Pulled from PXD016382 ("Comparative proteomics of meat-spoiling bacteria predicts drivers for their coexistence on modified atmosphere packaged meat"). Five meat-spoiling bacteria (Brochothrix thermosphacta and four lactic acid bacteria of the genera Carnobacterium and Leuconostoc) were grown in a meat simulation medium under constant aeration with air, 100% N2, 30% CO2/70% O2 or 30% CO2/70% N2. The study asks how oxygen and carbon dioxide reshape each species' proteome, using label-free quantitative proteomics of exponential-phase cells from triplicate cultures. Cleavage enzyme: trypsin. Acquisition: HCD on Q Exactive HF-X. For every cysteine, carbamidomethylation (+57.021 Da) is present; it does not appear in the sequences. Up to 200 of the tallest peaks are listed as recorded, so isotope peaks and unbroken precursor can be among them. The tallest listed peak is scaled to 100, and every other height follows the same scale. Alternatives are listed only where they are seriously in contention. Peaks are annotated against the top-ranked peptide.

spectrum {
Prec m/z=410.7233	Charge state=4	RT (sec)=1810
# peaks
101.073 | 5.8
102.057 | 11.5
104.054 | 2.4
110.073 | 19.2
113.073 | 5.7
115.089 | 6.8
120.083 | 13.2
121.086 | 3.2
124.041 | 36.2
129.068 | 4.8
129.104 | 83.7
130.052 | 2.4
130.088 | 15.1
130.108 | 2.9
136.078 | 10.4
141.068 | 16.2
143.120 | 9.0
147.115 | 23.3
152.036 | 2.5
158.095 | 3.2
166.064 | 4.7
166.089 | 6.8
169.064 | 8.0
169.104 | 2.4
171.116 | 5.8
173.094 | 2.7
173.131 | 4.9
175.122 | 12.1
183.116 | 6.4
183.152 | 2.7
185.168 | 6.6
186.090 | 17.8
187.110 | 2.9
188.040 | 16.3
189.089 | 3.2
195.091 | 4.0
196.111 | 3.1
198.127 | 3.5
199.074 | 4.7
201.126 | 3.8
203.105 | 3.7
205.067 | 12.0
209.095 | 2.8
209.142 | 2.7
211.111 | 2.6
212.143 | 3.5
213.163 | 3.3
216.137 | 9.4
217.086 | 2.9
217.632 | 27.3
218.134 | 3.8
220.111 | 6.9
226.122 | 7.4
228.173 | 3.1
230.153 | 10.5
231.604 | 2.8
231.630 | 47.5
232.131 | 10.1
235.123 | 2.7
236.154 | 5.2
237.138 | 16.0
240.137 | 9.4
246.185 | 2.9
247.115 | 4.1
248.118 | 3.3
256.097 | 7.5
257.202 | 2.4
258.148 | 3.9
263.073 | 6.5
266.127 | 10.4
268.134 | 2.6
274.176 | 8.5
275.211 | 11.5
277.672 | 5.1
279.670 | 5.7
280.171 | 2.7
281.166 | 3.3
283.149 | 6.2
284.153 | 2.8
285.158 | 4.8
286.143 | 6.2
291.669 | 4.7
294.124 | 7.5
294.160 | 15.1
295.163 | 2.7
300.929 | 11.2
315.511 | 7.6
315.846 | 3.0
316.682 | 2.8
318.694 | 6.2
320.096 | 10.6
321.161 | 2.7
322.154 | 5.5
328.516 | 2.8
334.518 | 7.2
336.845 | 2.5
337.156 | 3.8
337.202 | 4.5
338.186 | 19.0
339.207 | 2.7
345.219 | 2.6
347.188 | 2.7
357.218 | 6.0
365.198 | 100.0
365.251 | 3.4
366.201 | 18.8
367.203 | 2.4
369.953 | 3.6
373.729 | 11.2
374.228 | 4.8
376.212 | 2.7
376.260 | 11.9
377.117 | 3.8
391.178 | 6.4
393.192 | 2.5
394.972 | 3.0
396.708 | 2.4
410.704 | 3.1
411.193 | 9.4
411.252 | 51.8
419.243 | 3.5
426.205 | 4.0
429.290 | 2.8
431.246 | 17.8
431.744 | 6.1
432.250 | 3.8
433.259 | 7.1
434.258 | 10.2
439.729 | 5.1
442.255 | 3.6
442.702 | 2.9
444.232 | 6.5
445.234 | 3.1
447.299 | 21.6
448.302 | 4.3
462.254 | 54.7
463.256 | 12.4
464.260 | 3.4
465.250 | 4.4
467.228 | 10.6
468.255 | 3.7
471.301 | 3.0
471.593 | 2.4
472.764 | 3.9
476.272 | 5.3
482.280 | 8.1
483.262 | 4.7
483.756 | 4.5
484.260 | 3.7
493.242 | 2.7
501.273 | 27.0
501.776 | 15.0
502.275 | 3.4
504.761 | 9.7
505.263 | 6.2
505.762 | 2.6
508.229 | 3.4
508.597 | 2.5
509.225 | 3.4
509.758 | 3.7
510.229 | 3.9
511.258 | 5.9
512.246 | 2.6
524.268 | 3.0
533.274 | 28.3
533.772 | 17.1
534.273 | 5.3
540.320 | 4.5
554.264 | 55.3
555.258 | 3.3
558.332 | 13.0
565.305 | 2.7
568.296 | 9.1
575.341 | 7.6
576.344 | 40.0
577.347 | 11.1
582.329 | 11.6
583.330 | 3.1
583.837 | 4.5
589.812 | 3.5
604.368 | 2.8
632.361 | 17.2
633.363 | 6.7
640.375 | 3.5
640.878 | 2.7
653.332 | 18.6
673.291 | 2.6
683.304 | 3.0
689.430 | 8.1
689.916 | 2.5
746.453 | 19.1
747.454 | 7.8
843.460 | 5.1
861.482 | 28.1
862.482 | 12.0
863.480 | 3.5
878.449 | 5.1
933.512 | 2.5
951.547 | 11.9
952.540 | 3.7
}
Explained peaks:
* 147.115 = y1 +K
* 275.211 = y2 +K
* 376.260 = y3 +T
* 447.299 = y4 +A
* 576.344 = y5 +E
* 689.430 = y6 +I
* 345.219 = y6++
* 746.453 = y7 +G
* 373.729 = y7++
* 861.482 = y8 +D
* 431.246 = y8++
* 504.761 = y9++ +M(+15.99)
* 336.845 = y9+++
* 533.274 = y10++ +G
* 589.812 = y11++ +L
* 237.138 = b2 +VH
* 294.160 = b3 +G
* 365.198 = b4 +A
* 462.254 = b5 +P
* 231.630 = b5++
* 575.341 = b6 +L
* 632.361 = b7 +G
* 316.682 = b7++
* 129.104 = y1-H2O
* 130.088 = y1-NH3
* 257.202 = y2-H2O
* 429.290 = y4-H2O
* 558.332 = y5-H2O
* 279.670 = y5-H2O++
* 472.764 = y9-CH4SO++
* 501.273 = y10-CH4SO++
* 524.268 = y10-H2O++
* 347.188 = b4-H2O
* 467.228 = b10-H2O++
* 209.142 = a2
* 337.202 = a4
* 434.258 = a5
* 604.368 = a7
* 101.073 = internal GA-CO
* 129.068 = internal GA
* 143.120 = internal LG-CO
* 171.116 = internal LG
* 173.094 = internal AT
* 195.091 = internal HG
* 205.067 = internal GM(+15.99)
* 212.143 = internal TK-H2O
* 226.122 = internal GAP
* 230.153 = internal TK
* 263.073 = internal M(+15.99)D
* 266.127 = internal HGA
* 286.143 = internal DGI
* 320.096 = internal GM(+15.99)D
* 339.207 = internal GAPL
* 377.117 = internal GM(+15.99)DG
* 102.057 = immonium E
* 104.054 = immonium M
* 110.073 = immonium H
* 130.108 = y1-H2O 13C
* 232.131 = b5++ 13C
* 280.171 = y5-H2O++ 13C
* 295.163 = b3 13C
* 366.201 = b4 13C
* 367.203 = b4 13C2
* 374.228 = y7++ 13C
* 431.744 = y8++ 13C
* 432.250 = y8++ 13C2
* 448.302 = y4 13C
* 463.256 = b5 13C
* 464.260 = b5 13C2
* 501.776 = y10-CH4SO++ 13C
* 502.275 = y10-CH4SO++ 13C2
* 505.263 = y9++ 13C
* 505.762 = y9++ 13C2
* 533.772 = y10++ 13C
* 534.273 = y10++ 13C2
* 577.347 = y5 13C
* 633.363 = b7 13C
* 747.454 = y7 13C
* 862.482 = y8 13C
* 863.480 = y8 13C2
Leading candidate: VHGAPLGM(+15.99)DGIEATKK
How sure: 99%
Mods: oxidation on M8
Calculated monoisotopic mass: 1638.8399 Da
Intensity explained: 56%
Bonds covered: 14 of 15
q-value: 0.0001
From protein: Transketolase (tkt, A0AAW8R8E8)
Taxon: Carnobacterium divergens
Order not fixed by the main ion series: V1-H2